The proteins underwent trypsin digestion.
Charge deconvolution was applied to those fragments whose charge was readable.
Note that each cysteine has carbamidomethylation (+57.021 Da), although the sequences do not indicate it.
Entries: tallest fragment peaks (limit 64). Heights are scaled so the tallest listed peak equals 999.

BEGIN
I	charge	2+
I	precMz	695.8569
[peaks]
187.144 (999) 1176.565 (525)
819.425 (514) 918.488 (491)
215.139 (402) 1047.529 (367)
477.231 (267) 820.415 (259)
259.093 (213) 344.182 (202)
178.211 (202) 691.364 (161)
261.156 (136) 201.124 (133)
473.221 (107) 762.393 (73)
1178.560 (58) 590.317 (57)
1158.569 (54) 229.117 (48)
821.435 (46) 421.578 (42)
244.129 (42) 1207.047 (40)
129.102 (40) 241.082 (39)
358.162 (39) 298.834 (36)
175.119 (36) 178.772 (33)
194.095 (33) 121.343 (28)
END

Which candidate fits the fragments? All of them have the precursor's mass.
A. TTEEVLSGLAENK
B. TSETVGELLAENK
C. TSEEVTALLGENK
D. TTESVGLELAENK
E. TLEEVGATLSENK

Answer: E

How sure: almost certain, 99%
Labelled peaks: 129.102 y1-18, 187.144 a2, 201.124 LS internal, 215.139 b2, 229.117 EV internal, 241.082 EE-18 internal, 244.129 y2-17, 259.093 EE internal, 261.156 y2, 344.182 b3, 358.162 EEV internal, 473.221 b4, 477.231 y4, 590.317 y5, 691.364 y6, 762.393 y7, 819.425 y8, 918.488 y9, 1047.529 y10, 1158.569 y11-18, 1176.565 y11